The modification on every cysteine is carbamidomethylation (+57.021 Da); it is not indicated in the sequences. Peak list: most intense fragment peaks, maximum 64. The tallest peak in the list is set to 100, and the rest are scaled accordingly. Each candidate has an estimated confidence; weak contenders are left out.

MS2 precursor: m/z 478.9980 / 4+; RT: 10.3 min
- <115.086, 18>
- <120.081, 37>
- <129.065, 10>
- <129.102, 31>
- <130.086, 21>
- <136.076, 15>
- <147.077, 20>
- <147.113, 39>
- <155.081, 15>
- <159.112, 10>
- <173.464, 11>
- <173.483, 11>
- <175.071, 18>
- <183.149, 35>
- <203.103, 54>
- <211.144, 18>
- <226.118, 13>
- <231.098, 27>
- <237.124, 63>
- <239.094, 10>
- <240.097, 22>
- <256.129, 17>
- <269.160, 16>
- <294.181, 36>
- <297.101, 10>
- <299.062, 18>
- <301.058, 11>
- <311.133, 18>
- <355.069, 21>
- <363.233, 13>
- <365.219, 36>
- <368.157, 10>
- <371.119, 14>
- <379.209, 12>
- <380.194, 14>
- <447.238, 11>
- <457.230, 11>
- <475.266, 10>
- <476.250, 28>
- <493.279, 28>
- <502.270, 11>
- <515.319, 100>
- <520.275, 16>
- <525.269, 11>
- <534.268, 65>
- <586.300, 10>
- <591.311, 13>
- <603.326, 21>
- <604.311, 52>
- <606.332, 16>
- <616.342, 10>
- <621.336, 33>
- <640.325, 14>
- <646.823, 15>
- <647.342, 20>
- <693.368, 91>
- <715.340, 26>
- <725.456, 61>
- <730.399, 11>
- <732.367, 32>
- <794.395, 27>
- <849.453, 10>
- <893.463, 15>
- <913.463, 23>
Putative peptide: SSVM[+15.9949]K[+114.0429]HLPGPQQQAFK
Probability correct: 0.90
Competing matches: SSVMK[+114.0429]HLP[+15.9949]GPQQQAFK (confidence 0.10)
These differ only in where the modification sits.
PTMs: oxidation on M4 and a diglycine remnant of ubiquitin on K5; Mass error: +0.2 ppm; Explained intensity: 39%; Specificity: one end was not made by the enzyme; Residues the ladder does not order: V3-L7, P8-G9, P10-Q11
Identified fragments under the best match:
- <115.086, 18> [none]
- <120.081, 37> [imm(F)]
- <129.065, 10> [none]
- <129.102, 31> [y(1)-H2O]
- <130.086, 21> [y(1)-NH3]
- <136.076, 15> [none]
- <147.077, 20> [a(2)]
- <147.113, 39> [y(1)]
- <155.081, 15> [none]
- <159.112, 10> [none]
- <173.464, 11> [none]
- <173.483, 11> [none]
- <175.071, 18> [b(2)]
- <183.149, 35> [none]
- <203.103, 54> [none]
- <211.144, 18> [none]
- <226.118, 13> [none]
- <231.098, 27> [none]
- <237.124, 63> [none]
- <239.094, 10> [none]
- <240.097, 22> [none]
- <256.129, 17> [b(3)-H2O]
- <269.160, 16> [none]
- <294.181, 36> [y(2)]
- <297.101, 10> [none]
- <299.062, 18> [none]
- <301.058, 11> [none]
- <311.133, 18> [none]
- <355.069, 21> [none]
- <363.233, 13> [none]
- <365.219, 36> [y(3)]
- <368.157, 10> [none]
- <371.119, 14> [none]
- <379.209, 12> [none]
- <380.194, 14> [int. PGPQ]
- <447.238, 11> [none]
- <457.230, 11> [b(7)++]
- <475.266, 10> [y(4)-H2O]
- <476.250, 28> [y(4)-NH3]
- <493.279, 28> [y(4)]
- <502.270, 11> [none]
- <515.319, 100> [none]
- <520.275, 16> [none]
- <525.269, 11> [b(9)-H2O++]
- <534.268, 65> [b(9)++]
- <586.300, 10> [none]
- <591.311, 13> [none]
- <603.326, 21> [none]
- <604.311, 52> [y(5)-NH3]
- <606.332, 16> [none]
- <616.342, 10> [none]
- <621.336, 33> [y(5)]
- <640.325, 14> [int. M[+15.9949]K[+114.0429]HL]
- <646.823, 15> [b(11)++]
- <647.342, 20> [none]
- <693.368, 91> [none]
- <715.340, 26> [none]
- <725.456, 61> [none]
- <730.399, 11> [none]
- <732.367, 32> [y(6)-NH3]
- <794.395, 27> [none]
- <849.453, 10> [b(7)-CH4SO]
- <893.463, 15> [none]
- <913.463, 23> [b(7)]

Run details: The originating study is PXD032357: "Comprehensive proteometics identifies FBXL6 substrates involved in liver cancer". Source species: Mus musculus. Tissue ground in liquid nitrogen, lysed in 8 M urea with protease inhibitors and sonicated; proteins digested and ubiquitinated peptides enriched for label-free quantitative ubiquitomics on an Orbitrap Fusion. Experimental condition: material: liver tissue; health: hepatocellular carcinoma. Proteolytic enzyme: trypsin. Spectra from Orbitrap Fusion, fragmentation method HCD.